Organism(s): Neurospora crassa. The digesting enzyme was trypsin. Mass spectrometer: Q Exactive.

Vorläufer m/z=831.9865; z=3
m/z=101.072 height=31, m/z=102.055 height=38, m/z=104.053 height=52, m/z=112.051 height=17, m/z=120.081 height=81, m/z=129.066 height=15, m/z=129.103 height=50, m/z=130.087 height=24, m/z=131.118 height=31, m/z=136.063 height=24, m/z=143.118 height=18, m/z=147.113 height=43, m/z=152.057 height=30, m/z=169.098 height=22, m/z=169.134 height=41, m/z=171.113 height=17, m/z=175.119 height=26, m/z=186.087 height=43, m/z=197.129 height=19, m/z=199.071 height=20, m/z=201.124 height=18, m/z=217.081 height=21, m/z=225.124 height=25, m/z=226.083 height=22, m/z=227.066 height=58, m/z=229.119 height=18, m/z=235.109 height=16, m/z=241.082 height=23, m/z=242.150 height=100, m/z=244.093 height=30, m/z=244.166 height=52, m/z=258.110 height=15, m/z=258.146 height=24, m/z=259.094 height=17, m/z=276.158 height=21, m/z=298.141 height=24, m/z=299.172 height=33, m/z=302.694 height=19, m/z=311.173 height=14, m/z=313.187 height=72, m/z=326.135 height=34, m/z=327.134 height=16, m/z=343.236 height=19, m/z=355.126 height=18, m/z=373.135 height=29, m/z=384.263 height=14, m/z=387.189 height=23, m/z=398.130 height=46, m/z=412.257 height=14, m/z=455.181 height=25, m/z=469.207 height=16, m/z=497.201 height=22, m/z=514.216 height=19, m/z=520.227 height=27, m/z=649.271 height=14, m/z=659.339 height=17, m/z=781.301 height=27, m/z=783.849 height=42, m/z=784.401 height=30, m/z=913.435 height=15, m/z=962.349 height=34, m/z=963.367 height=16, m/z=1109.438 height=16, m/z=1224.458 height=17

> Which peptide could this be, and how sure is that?
LQAVEDQEMQDFDS(+79.97)EEDEEK
Estimated confidence: secure, 99%

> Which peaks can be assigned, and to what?
* 147.11 = y1
* 276.16 = y2
* 520.23 = y4
* 649.27 = y5
* 242.15 = b2
* 313.19 = b3
* 412.26 = b4
* 913.44 = b8
* 129.10 = y1-H2O
* 130.09 = y1-NH3
* 258.15 = y2-H2O
* 387.19 = y3-H2O
* 962.35 = y8-H3PO4
* 1109.44 = y9-H3PO4
* 1224.46 = y10-H3PO4
* 225.12 = b2-NH3
* 384.26 = a4
* 299.17 = int(QAV)
* 355.13 = int(EDQ-H2O)
* 373.14 = int(EDQ)
* 101.07 = imm Q
* 102.06 = imm E
* 104.05 = imm M
* 120.08 = imm F